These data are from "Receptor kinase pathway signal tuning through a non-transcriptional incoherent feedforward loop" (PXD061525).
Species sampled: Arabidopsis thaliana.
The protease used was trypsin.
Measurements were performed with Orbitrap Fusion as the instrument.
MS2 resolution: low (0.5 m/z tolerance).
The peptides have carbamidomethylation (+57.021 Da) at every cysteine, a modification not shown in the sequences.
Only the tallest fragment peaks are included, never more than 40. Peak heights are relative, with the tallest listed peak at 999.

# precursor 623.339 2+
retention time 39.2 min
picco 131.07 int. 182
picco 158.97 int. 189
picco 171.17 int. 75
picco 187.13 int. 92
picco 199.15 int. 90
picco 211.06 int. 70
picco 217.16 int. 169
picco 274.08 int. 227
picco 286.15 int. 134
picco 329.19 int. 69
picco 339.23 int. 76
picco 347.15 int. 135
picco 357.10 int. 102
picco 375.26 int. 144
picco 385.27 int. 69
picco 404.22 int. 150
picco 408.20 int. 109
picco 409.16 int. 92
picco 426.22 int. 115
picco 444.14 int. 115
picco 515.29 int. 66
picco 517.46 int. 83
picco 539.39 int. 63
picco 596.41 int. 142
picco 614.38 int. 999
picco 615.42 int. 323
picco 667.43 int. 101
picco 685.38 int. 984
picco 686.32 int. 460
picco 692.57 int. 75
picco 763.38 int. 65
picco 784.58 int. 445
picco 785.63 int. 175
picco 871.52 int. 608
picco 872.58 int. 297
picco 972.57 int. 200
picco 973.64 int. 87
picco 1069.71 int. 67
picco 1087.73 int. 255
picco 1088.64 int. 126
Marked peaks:
- b2-H2O, 199.15
- b2, 217.16
- b3, 274.08
- y3, 375.26
- b5, 515.29
- parent-H2O++, 614.38
- b7-H2O, 667.43
- b7, 685.38
- b7 M+1, 686.32
- b8, 784.58
- b8 M+1, 785.63
- b9, 871.52
- b9 M+1, 872.58
- y9, 972.57
- y9 M+1, 973.64
Sequence: ESGLQGLVSEVK
Confidence: 45%
Other contenders: ESGLQGIVSEVK (prob. 45%)